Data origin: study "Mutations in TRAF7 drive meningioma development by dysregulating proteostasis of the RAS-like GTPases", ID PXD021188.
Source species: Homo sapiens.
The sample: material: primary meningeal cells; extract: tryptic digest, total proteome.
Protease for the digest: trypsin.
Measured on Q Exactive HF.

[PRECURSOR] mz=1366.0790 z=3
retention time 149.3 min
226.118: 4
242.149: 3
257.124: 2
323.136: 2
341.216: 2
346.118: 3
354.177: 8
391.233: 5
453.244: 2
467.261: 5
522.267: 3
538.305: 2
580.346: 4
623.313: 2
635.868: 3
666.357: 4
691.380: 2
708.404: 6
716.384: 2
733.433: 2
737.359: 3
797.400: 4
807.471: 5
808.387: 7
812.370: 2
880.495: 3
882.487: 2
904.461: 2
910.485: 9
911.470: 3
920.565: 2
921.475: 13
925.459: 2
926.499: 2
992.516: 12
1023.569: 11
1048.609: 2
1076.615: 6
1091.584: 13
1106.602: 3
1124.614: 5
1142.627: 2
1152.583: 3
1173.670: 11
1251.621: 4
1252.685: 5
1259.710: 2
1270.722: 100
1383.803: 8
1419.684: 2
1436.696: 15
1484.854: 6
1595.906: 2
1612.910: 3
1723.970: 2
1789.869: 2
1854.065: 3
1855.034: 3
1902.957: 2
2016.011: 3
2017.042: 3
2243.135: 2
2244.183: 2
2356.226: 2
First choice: GVDHLTNAIAVC[Carbamidomethyl]GQPQQLLQVLQQTLPPPVFQMLLTK, 99%
Modified residues: carbamidomethylation on C12 | Calculated mass: 4095.2013 Da | Explained intensity: 77% | Bonds covered: 22 of 36 | Organism: Homo sapiens | Residues the ladder does not order: G1-L5, G13-Q14, P15-Q17, Q20-V21, P29-V30, Q32-K37
Interpreted peaks:
ion	m/z
y6	733.433
y7	880.495
y9	1076.615
y10	1173.670
y11	1270.722
y11 2+	635.868
y12	1383.803
y13	1484.854
y14	1612.910
y16	1854.065
b5	522.267
b6	623.313
b7	737.359
b8	808.387
b9	921.475
b10	992.516
b11	1091.584
b12	1251.621
b14	1436.696
b17	1789.869
b18	1902.957
b19	2016.011
b21	2243.135
b22	2356.226
b9-NH3	904.461
b14-NH3	1419.684
internal QP	226.118
internal QL	242.149
internal QQ	257.124
internal LQV	341.216
internal C[Carbamidomethyl]GQ	346.118
internal QPQ	354.177
internal PPPV	391.233
internal PQQL	467.261
internal PPPVF	538.305
internal PQQLL	580.346
internal PPPVFQ	666.357
internal PQQLLQ	708.404
internal PVFQML	716.384